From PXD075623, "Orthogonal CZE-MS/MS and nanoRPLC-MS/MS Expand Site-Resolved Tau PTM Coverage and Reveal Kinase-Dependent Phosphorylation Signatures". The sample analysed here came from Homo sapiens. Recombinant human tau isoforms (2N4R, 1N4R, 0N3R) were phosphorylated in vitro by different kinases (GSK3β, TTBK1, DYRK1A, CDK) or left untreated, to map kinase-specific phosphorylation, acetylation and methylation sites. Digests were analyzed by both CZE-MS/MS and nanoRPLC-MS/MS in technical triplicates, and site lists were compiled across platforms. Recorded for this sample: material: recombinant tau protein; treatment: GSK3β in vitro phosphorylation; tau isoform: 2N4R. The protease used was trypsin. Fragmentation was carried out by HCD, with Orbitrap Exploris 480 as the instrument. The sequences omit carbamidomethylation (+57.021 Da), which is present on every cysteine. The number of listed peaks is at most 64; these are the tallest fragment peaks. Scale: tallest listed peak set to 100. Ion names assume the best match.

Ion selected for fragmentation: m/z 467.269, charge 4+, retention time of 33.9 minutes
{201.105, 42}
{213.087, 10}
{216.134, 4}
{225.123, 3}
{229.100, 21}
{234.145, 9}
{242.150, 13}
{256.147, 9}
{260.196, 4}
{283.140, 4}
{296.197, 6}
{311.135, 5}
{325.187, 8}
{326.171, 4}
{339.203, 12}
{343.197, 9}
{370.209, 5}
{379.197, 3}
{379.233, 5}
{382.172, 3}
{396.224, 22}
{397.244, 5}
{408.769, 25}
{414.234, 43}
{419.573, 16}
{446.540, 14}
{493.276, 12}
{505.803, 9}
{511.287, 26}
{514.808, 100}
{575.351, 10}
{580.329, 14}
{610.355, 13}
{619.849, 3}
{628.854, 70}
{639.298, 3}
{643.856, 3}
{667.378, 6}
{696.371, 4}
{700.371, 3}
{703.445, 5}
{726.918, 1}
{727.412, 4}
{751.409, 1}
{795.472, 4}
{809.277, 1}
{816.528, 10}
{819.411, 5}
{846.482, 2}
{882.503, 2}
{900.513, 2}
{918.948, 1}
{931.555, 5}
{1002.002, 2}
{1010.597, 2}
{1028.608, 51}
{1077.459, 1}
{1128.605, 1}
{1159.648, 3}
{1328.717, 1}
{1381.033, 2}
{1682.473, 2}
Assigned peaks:
- 234.145: y2
- 575.351: y5
- 703.445: y6
- 816.528: y7
- 408.769: y7²⁺
- 931.555: y8
- 1028.608: y9
- 514.808: y9²⁺
- 1159.648: y10
- 580.329: y10²⁺
- 628.854: y11²⁺
- 419.573: y11³⁺
- 726.918: y13²⁺
- 242.150: b2
- 343.197: b3
- 414.234: b4
- 511.287: b5
- 610.355: b6
- 216.134: y2-H2O
- 1010.597: y9-H2O
- 505.803: y9-H2O²⁺
- 619.849: y11-H2O²⁺
- 225.123: b2-NH3
- 325.187: b3-H2O
- 326.171: b3-NH3
- 396.224: b4-H2O
- 493.276: b5-H2O
- 201.105: PM-CO internal
- 213.087: PD internal
- 229.100: PM internal
- 667.378: PDLKNV internal
Likeliest peptide: LQTAPVPMPDLKNVKSK
Confidence: almost certain
Chemical formula: C83H144N22O24S
Explained intensity: 83%
Bond coverage: 12 of 16
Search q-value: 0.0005
Protein match: Microtubule-associated protein tau (MAPT, P10636)
Protein positions: 560-576
Measured neutral mass: 1865.047 Da
Stretches of unproven order: L1-Q2, N13-K15, S16-K17